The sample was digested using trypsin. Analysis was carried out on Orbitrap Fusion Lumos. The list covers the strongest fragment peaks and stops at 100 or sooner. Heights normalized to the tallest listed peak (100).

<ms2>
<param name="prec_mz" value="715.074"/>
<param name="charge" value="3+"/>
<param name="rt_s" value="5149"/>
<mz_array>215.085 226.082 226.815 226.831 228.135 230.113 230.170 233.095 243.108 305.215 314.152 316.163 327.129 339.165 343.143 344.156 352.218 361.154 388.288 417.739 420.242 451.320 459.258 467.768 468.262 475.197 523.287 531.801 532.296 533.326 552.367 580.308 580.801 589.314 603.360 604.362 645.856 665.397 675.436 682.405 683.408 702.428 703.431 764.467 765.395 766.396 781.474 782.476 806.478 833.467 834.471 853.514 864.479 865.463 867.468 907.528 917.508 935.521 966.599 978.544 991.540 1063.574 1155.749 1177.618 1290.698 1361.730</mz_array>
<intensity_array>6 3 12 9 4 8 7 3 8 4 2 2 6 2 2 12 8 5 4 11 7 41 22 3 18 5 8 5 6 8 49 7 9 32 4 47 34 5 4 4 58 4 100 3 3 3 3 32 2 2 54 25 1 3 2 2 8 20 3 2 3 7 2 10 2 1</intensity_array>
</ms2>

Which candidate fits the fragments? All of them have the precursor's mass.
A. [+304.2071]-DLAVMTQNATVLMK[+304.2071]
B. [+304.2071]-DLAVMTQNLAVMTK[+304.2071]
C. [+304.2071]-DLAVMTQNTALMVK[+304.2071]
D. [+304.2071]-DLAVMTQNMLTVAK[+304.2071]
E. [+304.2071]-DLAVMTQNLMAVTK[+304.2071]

B fits best.

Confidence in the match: firm, 99%
Fragment assignments: y1 = 451.320 | y2 = 552.367 | y3 = 683.408 | y4 = 782.476 | y5 = 853.514 | y6 = 966.599 | b1 = 420.242 | b2 = 533.326 | b3 = 604.362 | b4 = 703.431 | b5 = 834.471 | b6 = 935.521 | b7 = 1063.574 | b8 = 1177.618 | b9 = 1290.698 | b10 = 1361.730 | y3-H2O = 665.397 | y4-H2O = 764.467 | b6-H2O = 917.508 | a4 = 675.436 | a5 = 806.478 | a6 = 907.528 | internal-MT-H2O = 215.085 | internal-NL = 228.135 | internal-TQ = 230.113 | internal-MT = 233.095 | internal-QN = 243.108 | internal-MTQ-H2O = 343.143 | internal-TQN = 344.156 | internal-MTQ = 361.154 | internal-MTQN = 475.197 | whole tag = 305.215